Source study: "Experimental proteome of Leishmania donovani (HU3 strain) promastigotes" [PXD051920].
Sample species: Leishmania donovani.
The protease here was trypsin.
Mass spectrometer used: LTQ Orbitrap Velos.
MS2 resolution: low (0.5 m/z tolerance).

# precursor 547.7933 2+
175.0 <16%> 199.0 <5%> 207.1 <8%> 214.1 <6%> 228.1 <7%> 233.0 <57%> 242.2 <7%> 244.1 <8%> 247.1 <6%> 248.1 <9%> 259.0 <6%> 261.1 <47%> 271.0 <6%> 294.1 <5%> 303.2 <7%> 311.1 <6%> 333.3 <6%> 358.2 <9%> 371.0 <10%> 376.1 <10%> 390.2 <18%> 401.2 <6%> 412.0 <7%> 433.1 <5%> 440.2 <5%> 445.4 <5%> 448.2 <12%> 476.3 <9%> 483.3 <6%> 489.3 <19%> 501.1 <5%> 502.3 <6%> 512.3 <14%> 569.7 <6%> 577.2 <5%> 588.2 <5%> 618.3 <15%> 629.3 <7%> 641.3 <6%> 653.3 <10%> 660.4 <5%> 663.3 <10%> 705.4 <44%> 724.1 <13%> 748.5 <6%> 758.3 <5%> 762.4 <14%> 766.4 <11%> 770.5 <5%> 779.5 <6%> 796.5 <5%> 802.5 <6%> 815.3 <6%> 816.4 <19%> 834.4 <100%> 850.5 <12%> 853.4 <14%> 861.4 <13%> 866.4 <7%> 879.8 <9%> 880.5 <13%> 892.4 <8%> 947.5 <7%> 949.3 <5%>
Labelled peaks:
248.1,y2 +TK
376.1,y3 +Q
489.3,y4 +I
618.3,y5 +E
705.4,y6 +S
834.4,y7 +E
947.5,y8 +L
261.1,b2 +FL
390.2,b3 +E
358.2,y3-H2O
816.4,y7-H2O
588.2,b5-H2O
233.0,a2
Putative IDs: {"FLESEIQTK": "99%"}
Modifications: none
Elemental formula: C49H79N11O17
Theoretical neutral mass: 1093.5655 Da
Precursor mass error: +5.9 ppm
Intensity explained: 48%
Backbone bonds with an ion: 7 of 8
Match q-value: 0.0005
Order not shown by the fragments: T8-K9